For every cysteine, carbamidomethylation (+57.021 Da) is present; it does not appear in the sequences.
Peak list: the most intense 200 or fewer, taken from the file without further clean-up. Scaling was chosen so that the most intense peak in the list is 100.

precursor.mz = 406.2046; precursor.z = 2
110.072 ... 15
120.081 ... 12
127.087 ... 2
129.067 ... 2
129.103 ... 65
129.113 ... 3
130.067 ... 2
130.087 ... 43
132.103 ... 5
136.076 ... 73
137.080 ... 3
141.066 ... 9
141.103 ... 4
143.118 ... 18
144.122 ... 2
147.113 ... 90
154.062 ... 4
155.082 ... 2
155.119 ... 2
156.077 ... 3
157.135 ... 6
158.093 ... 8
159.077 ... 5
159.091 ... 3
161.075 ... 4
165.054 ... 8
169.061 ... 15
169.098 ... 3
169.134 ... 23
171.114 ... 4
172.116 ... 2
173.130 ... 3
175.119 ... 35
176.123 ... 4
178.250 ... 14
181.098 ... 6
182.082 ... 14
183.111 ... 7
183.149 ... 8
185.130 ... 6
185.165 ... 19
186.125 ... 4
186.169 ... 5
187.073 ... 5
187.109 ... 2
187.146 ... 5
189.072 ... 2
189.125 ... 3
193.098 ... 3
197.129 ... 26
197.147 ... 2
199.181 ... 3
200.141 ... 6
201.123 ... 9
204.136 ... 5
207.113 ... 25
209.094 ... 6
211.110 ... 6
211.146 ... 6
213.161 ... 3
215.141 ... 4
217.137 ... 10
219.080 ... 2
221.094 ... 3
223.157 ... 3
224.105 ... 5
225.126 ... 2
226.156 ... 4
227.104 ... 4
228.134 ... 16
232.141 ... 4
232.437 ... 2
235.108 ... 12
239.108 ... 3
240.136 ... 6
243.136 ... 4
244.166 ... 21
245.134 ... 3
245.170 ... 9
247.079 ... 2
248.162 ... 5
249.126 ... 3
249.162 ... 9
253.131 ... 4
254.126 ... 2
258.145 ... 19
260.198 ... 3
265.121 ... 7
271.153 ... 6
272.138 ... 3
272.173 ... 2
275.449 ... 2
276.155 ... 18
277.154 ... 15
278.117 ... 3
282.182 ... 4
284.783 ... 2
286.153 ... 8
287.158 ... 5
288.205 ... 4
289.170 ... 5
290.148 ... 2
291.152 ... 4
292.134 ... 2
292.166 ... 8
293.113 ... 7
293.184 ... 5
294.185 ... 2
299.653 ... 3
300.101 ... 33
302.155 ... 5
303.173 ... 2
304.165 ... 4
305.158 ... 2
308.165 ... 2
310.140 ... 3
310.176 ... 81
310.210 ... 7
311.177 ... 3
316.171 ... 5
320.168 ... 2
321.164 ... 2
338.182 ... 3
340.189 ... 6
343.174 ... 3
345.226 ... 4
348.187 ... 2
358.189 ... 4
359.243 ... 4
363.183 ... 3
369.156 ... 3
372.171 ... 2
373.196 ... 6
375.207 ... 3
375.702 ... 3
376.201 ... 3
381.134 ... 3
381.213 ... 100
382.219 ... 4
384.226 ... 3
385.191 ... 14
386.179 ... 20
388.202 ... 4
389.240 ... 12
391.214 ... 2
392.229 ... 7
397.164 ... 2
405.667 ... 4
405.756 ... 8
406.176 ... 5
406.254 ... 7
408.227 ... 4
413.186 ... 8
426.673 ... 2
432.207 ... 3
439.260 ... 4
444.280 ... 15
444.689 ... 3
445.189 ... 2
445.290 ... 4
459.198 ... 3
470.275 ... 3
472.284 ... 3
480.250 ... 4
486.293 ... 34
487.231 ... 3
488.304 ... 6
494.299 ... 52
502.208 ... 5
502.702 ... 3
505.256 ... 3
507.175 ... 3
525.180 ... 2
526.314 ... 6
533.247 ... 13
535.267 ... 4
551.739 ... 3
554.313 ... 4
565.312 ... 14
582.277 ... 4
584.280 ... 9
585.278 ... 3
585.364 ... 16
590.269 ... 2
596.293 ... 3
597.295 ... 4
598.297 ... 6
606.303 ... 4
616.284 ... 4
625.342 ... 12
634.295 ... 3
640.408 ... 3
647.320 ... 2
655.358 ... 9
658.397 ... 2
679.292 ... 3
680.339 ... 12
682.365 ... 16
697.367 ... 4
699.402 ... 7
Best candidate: EGMLAYK - firm
PTMs: none
Calculated mass: 810.3946 Da
Precursor mass error: +0.1 ppm
Explained intensity: 37%
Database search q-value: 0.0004
Order not fixed by the main ion series: none
Marked peaks: 129.10 y1-H2O, 130.09 y1-NH3, 136.08 imm. Y, 137.08 imm. Y isotope, 147.11 y1, 159.08 a2, 169.06 b2-H2O, 187.07 b2, 292.17 y2-H2O, 300.10 b3-H2O, 302.16 internal GML, 310.18 y2, 311.18 y2 isotope, 316.17 internal MLA, 381.21 y3, 382.22 y3 isotope, 413.19 b4-H2O, 494.30 y4, 625.34 y5, 682.37 y6
Looks chimeric with: NRDFTPVIEK (3+), giving 271.15 b2, 276.16 y2, 386.18 b3, 389.24 y3, 533.25 b4, 585.36 y5, 634.30 b5

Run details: The sample was sourced from Moorella thermoacetica ATCC 39073. The sample: strain: ATCC 39073. Proteolysis: trypsin. The peptide ions were fragmented by HCD; the mass spectrometer was Orbitrap Fusion Lumos.